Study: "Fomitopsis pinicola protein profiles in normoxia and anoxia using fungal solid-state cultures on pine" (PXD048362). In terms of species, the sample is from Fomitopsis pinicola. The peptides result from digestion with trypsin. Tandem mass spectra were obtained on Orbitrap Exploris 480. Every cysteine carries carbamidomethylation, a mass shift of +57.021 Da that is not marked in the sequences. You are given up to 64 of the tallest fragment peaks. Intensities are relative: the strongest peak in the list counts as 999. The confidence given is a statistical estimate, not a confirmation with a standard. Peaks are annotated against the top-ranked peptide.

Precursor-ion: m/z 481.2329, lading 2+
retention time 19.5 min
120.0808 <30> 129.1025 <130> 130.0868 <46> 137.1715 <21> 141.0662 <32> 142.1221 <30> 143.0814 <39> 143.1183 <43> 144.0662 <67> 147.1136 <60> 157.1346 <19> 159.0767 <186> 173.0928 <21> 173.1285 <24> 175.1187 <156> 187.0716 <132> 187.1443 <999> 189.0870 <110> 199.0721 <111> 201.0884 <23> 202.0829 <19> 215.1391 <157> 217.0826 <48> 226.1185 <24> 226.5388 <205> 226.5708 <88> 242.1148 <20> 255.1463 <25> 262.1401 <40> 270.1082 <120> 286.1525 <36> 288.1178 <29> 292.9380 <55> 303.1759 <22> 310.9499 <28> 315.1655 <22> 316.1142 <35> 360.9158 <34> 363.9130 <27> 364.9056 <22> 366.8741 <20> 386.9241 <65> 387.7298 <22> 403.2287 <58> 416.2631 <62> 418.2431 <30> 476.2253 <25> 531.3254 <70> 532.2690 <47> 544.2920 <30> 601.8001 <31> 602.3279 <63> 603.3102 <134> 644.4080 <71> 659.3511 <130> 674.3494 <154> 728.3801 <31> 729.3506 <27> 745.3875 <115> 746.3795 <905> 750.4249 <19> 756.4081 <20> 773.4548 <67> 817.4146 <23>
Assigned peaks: 175.1187: y1 +R, 403.2287: y3 +ID, 532.2690: y4 +E, 603.3102: y5 +A, 674.3494: y6 +A, 745.3875: y7 +A, 217.0826: b2 +DT, 288.1178: b3 +A, 199.0721: b2-H2O, 270.1082: b3-H2O, 189.0870: a2
Candidate: DTAAAEIDR
Confidence: 0.99
Close rivals: nothing close
Backbone bonds with an ion: 6 of 8
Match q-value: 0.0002
Observed mass: 960.451 Da
Order not shown by the fragments: D1-T2, I7-D8